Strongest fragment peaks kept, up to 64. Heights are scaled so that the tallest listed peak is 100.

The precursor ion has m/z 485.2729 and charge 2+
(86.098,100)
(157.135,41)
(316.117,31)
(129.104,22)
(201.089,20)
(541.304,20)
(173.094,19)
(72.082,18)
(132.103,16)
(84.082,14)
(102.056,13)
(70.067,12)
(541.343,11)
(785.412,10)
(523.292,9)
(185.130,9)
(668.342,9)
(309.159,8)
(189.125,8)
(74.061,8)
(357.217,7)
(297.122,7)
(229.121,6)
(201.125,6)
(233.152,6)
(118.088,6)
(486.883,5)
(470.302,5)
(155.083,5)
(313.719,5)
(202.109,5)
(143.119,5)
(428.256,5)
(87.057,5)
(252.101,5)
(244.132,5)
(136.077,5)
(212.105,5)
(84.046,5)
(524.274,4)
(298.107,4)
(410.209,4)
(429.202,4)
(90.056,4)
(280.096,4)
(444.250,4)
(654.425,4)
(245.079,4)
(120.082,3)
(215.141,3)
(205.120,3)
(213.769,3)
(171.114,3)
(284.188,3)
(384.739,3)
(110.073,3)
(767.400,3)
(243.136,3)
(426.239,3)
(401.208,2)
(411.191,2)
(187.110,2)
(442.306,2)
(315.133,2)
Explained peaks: 70.067 imm(P); 84.046 imm(E-H2O); 84.082 imm(K-NH3); 86.098 imm(L/I); 102.056 imm(E); 132.103 y1; 173.094 a2; 201.089 b2; 298.107 b3-H2O; 316.117 b3; 401.208 a4; 411.191 b4-H2O; 429.202 b4; 541.343 y5; 654.425 y6
Candidate sequences: {"AEDIPPSKL": "80%"}
Neutral mass: 968.531 Da

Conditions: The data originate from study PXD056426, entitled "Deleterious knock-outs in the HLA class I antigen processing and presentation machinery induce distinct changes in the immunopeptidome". Species: Homo sapiens. Conditions of this sample: strain: HAP1; material: cultured cells; extract: HLA class I immunopeptides (W6/32 immunoprecipitation). Enzyme field: none; sample not digested. Run on Q Exactive HF, fragmented with HCD.